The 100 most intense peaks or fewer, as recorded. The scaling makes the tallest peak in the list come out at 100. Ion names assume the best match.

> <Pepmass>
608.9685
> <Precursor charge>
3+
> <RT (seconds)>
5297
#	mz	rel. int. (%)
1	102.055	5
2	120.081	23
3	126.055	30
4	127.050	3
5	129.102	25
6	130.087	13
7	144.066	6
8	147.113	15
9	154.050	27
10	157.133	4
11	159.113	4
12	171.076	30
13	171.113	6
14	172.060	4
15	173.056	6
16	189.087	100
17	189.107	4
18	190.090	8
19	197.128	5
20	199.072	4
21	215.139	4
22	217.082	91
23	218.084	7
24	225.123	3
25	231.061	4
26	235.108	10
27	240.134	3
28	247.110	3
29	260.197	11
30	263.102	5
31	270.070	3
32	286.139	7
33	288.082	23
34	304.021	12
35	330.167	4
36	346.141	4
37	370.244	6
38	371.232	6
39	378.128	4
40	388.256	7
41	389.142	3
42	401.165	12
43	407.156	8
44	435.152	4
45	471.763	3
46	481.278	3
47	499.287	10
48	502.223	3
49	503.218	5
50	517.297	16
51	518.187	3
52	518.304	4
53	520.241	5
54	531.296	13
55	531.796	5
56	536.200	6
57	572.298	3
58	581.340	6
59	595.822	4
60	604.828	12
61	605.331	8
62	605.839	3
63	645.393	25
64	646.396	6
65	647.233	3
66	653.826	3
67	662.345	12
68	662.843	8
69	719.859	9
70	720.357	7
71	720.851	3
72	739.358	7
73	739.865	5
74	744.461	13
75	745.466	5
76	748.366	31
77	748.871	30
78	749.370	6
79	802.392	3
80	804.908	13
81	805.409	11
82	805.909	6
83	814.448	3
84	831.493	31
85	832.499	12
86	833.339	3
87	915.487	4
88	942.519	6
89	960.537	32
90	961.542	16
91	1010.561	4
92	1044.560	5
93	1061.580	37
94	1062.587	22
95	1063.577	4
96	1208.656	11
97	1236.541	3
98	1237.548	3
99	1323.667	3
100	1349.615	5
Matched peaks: y1 at 147.113; y2 at 260.197; y3 at 388.256; y4 at 517.297; y5 at 645.393; y6 at 744.461; y7 at 831.493; y8 at 960.537; y9 at 1061.580; y9++ at 531.296; y10 at 1208.656; y10++ at 604.828; y11 at 1323.667; y11++ at 662.345; y12++ at 719.859; y13++ at 748.366; y14++ at 804.908; b2 at 217.082; b3 at 330.167; y1-H2O at 129.102; y1-NH3 at 130.087; y3-H2O at 370.244; y3-NH3 at 371.232; y4-H2O at 499.287; y8-H2O at 942.519; y8-H2O++ at 471.763; y9-NH3 at 1044.560; y10-H2O++ at 595.822; y11-NH3++ at 653.826; y13-H2O++ at 739.358; b2-H2O at 199.072; a2 at 189.087; internal LG at 171.113; internal GD at 173.056; internal DD at 231.061; internal DF-CO at 235.108; internal DF at 263.102; internal LGD at 286.139; internal GDD at 288.082; internal DDF at 378.128; internal LGDD at 401.165; internal GDDF at 435.152; imm(E) at 102.055; imm(F) at 120.081; a2 13C at 190.090; b2 13C at 218.084; y4 13C at 518.304; y9++ 13C at 531.796; y10++ 13C at 605.331; y5 13C at 646.396; y11++ 13C at 662.843; y12++ 13C at 720.357; y13-H2O++ 13C at 739.865; y6 13C at 745.466; y13++ 13C at 748.871; y13++ 13C2 at 749.370; y14++ 13C at 805.409; y14++ 13C2 at 805.909; y7 13C at 832.499; y8 13C at 961.542; y9 13C at 1062.587
Top hit: SELGDDFTESVKEQLK
Match probability: 99%
Monoisotopic mass: 1823.8789 Da; Precursor error: +2.6 ppm; Intensity explained: 78%; Neutral mass: 1823.884 Da

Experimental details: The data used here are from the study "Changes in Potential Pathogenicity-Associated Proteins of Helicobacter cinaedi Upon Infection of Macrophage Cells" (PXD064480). Species sampled: Helicobacter cinaedi CCUG 18818 = ATCC BAA-847. Sample conditions: strain: ATCC BAA-847. Digestion was done with trypsin. Source instrument: Q Exactive HF.